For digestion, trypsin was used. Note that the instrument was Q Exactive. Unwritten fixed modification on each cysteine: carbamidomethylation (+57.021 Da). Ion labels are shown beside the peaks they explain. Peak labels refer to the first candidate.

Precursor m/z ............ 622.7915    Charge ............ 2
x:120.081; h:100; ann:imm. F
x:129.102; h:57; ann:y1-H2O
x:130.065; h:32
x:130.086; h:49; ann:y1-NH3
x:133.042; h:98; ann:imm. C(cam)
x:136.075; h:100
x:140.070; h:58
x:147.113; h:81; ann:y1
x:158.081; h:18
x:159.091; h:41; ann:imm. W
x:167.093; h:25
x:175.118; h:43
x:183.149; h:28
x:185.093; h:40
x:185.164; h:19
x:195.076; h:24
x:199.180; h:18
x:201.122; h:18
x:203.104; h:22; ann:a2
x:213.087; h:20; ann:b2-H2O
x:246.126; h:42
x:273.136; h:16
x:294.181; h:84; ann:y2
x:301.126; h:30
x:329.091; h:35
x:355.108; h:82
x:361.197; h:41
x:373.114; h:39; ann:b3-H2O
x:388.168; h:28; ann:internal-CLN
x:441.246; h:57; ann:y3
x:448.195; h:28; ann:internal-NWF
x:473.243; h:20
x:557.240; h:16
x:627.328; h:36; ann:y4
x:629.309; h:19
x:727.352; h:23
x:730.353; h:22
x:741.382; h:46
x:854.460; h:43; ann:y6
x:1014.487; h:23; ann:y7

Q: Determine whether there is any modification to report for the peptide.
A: Modifications to report: none.

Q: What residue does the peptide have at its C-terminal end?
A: Residue: lysine (K).

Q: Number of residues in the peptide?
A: The peptide has 9 residues.

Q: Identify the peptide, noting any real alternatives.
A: {"ETCLNWFFK": 0.99}

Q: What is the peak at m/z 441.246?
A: The peak at m/z 441.246 is y3: the last 3 residues (FFK), charge 1+.

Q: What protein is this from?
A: VPS35 endosomal protein-sorting factor-like (Vps35l, Q5XI83), residues 275 to 283; number of other genes with the same peptide: 1.